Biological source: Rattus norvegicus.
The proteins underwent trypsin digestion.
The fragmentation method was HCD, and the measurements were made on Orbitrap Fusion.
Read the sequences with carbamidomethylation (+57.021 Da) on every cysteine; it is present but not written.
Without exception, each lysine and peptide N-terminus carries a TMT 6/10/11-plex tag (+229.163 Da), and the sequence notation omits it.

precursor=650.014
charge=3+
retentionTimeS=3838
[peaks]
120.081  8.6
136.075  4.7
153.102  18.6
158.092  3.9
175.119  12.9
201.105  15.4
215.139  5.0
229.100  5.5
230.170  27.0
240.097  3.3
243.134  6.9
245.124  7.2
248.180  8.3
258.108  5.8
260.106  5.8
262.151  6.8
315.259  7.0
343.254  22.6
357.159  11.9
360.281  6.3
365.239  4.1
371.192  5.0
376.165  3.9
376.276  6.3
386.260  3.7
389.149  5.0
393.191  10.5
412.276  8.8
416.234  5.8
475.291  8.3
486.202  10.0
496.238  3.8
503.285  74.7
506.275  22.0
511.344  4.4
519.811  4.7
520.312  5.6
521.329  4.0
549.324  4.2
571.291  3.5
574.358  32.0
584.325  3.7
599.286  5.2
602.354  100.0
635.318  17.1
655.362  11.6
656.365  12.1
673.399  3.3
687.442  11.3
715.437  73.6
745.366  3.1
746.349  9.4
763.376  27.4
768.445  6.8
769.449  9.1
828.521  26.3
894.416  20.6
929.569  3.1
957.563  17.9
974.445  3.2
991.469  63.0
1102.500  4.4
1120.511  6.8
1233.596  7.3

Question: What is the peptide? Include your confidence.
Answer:
1. LCVILEPMQELMSR - confident, 99%

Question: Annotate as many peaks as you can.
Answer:
- y1, 175.119
- y2, 262.151
- y3, 393.191
- y4, 506.275
- y5, 635.318
- y6, 763.376
- y7, 894.416
- y8, 991.469
- y8²⁺, 496.238
- y9, 1120.511
- y10, 1233.596
- b1, 343.254
- b2, 503.285
- b3, 602.354
- b4, 715.437
- b5, 828.521
- b6, 957.563
- y1-NH3, 158.092
- y2-NH3, 245.124
- y3-NH3, 376.165
- y6-H2O, 745.366
- y6-NH3, 746.349
- y8-NH3, 974.445
- y9-H2O, 1102.500
- a1, 315.259
- a2, 475.291
- a3, 574.358
- a4, 687.442
- a6, 929.569
- int(PM-CO), 201.105
- int(LE-CO), 215.139
- int(PM), 229.100
- int(QE-H2O), 240.097
- int(LE), 243.134
- int(QE), 258.108
- int(CV), 260.106
- int(PMQ), 357.159
- int(QEL), 371.192
- int(MQE), 389.149
- int(EPMQ), 486.202
- int(PMQEL), 599.286
- tag ion, 230.170